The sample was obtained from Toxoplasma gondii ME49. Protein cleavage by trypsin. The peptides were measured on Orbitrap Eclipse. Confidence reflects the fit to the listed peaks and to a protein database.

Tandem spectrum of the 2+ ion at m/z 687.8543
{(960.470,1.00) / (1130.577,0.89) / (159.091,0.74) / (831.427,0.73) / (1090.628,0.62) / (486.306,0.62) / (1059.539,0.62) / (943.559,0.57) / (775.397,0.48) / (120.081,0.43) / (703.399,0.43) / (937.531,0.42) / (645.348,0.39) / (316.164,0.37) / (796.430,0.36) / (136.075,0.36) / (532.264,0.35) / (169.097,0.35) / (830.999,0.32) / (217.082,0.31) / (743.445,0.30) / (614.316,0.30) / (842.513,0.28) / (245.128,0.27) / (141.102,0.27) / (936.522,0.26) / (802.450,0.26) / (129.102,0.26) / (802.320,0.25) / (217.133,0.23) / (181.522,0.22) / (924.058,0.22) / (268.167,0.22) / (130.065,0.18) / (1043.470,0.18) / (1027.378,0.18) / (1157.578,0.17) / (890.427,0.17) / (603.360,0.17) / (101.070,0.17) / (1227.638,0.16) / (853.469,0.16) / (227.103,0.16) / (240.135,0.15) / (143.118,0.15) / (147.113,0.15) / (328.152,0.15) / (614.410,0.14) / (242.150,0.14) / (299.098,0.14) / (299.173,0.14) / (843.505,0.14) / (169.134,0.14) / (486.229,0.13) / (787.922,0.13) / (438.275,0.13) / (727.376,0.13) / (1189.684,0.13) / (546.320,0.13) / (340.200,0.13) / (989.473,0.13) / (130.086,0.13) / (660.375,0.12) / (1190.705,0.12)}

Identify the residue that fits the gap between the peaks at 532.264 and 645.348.
The separation is 113.084, consistent with leucine or isoleucine (L/I) at residue mass 113.084.

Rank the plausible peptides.
FPAVEWIGWNR (almost certain, 99%)

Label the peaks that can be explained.
120.081 -> Imm-F, 159.091 -> Imm-W, 217.133 -> a2, 245.128 -> b2, 268.167 -> int PAV, 316.164 -> b3, 532.264 -> y4, 614.316 -> y10++, 645.348 -> y5, 831.427 -> y6, 960.470 -> y7, 1059.539 -> y8, 1130.577 -> y9, 1227.638 -> y10

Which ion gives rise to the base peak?
That's y7 at m/z 960.470, in other words the last 7 residues (EWIGWNR), charge 1+.

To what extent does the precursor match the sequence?
Computed m/z 687.8513, giving +4.4 ppm error.

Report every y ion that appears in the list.
y4, y5, y6, y7, y8, y9 and y10.

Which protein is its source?
protein-tyrosine-phosphatase (TGME49_314430, A0A125YZF0), residues 306 to 316.